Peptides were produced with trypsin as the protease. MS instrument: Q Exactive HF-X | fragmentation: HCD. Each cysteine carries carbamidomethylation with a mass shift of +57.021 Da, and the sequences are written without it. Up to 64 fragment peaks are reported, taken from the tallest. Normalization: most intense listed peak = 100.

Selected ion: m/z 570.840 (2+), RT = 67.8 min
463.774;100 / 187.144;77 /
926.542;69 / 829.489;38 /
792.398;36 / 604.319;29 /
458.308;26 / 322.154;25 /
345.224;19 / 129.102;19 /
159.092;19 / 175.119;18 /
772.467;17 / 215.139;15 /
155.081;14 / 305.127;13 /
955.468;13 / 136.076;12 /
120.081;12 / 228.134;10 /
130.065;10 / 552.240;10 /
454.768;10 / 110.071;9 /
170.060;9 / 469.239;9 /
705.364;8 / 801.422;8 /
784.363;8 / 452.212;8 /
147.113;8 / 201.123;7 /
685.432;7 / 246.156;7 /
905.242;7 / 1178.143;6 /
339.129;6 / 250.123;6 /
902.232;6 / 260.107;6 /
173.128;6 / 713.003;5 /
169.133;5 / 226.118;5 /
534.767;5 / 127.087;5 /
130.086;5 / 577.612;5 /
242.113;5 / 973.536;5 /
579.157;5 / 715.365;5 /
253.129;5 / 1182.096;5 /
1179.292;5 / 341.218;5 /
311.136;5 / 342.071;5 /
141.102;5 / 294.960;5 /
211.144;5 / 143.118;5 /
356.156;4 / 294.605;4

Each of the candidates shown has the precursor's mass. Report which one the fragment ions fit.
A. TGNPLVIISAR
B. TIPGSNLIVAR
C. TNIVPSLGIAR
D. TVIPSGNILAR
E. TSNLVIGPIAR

B - TIPGSNLIVAR. Looking at matched b and y ions, we get 2 for A, 10 for B, 2 for C, 3 for D and 2 for E.

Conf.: confident
Annotation: int(PG-CO) at 127.09 | int(PG) at 155.08 | y_1 at 175.12 | a_2 at 187.14 | int(IP) at 211.14 | b_2 at 215.14 | int(NL) at 228.13 | int(PGS) at 242.11 | y_2 at 246.16 | int(NLI) at 341.22 | y_3 at 345.22 | int(PGSN) at 356.16 | y_9-H2O(2+) at 454.77 | y_4 at 458.31 | y_9(2+) at 463.77 | int(PGSNL) at 469.24 | y_6 at 685.43 | y_7 at 772.47 | y_8 at 829.49 | y_9 at 926.54